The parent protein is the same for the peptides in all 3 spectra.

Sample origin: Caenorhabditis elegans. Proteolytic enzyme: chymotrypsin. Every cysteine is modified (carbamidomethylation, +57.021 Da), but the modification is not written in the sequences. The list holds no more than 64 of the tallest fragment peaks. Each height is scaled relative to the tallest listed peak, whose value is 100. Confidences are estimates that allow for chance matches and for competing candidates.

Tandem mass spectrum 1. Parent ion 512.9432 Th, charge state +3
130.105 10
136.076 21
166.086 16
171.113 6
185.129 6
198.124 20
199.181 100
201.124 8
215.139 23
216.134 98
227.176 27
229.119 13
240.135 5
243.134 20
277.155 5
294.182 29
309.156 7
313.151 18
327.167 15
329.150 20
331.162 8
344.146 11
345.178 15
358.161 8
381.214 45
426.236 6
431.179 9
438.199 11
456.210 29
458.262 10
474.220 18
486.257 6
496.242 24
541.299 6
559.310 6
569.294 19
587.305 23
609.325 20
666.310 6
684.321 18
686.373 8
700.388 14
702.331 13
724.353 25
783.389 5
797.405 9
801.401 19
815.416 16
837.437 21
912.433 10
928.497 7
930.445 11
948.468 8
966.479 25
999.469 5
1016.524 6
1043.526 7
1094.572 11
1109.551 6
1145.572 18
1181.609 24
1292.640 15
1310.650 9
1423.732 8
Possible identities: {"ILESKEIDLDSKF": "99%"}
Fragment matches: 166.09 = y1, 198.12 = SK-H2O internal, 199.18 = a2, 201.12 = ID-CO internal, 215.14 = LE-CO internal, 216.13 = SK internal, 227.18 = b2, 229.12 = ID internal, 243.13 = LE internal, 277.16 = y2-NH3, 294.18 = y2, 313.15 = DSK-H2O internal, 327.17 = ESK-H2O internal, 331.16 = DSK internal, 344.15 = DLD internal, 345.18 = ESK internal, 358.16 = EID internal, 381.21 = y3, 431.18 = DLDS internal, 458.26 = LESK internal, 474.22 = ESKE internal, 486.26 = KEID internal, 496.24 = y4, 609.33 = y5, 686.37 = b12^2, 700.39 = b6, 724.35 = y6, 837.44 = y7, 928.50 = b8, 948.47 = y8-H2O, 966.48 = y8, 1094.57 = y9, 1181.61 = y10, 1292.64 = y11-H2O, 1310.65 = y11, 1423.73 = y12

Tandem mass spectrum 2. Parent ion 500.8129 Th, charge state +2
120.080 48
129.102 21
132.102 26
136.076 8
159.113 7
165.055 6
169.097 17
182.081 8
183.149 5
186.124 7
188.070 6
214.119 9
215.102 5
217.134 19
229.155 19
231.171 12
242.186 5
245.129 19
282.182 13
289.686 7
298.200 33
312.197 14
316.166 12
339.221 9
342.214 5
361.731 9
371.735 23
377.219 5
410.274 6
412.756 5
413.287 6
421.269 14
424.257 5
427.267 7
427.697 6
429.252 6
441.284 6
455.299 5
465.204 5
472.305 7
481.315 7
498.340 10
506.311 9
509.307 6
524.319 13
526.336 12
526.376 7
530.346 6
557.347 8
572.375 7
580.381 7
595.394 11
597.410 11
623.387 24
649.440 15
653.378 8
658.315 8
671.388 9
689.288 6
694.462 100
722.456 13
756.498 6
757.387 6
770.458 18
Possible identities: {"FPALKNVVL": "99%"}
Fragment matches: 120.08 = F immonium, 132.10 = y1, 217.13 = a2, 231.17 = y2, 245.13 = b2, 282.18 = PAL internal, 316.17 = b3, 342.21 = KNV internal, 377.22 = b7-NH3^2, 410.27 = PALK internal, 427.27 = ALKN internal, 429.25 = b4, 441.28 = KNVV internal, 455.30 = LKNV internal, 524.32 = PALKN internal, 557.35 = b5, 572.38 = y5, 623.39 = PALKNV internal, 653.38 = b6-H2O, 671.39 = b6, 756.50 = y7, 770.46 = b7

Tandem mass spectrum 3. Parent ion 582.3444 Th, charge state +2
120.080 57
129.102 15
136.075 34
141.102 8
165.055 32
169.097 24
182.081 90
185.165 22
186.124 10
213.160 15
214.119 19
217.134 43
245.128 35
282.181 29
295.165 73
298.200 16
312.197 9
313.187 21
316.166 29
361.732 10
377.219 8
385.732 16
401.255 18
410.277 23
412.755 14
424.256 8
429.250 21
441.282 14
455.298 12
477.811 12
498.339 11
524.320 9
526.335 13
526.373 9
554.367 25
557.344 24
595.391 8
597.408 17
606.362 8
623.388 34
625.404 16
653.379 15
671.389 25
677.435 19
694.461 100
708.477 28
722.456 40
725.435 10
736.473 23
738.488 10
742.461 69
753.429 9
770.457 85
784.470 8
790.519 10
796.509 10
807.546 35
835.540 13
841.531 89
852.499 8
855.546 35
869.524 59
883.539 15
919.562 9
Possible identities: {"FPALKNVVLY": "99%"}
Fragment matches: 120.08 = F immonium, 136.08 = Y immonium, 182.08 = y1, 217.13 = a2, 245.13 = b2, 282.18 = PAL internal, 295.17 = y2, 313.19 = NVV internal, 316.17 = b3, 377.22 = b7-NH3^2, 385.73 = b7^2, 401.26 = a4, 410.28 = PALK internal, 429.25 = b4, 441.28 = KNVV internal, 455.30 = LKNV internal, 524.32 = PALKN internal, 557.34 = b5, 623.39 = PALKNV internal, 653.38 = b6-H2O, 671.39 = b6, 742.46 = a7, 753.43 = b7-NH3, 770.46 = b7, 841.53 = a8, 852.50 = b8-NH3, 869.52 = b8, 919.56 = y8

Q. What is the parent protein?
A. Large ribosomal subunit protein bL28m (mrpl-28, O76606).

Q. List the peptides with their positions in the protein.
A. FPALKNVVL (134-142), FPALKNVVLY (134-143), ILESKEIDLDSKF (173-185).

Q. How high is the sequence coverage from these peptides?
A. 7% of the sequence (23 out of 310 residues).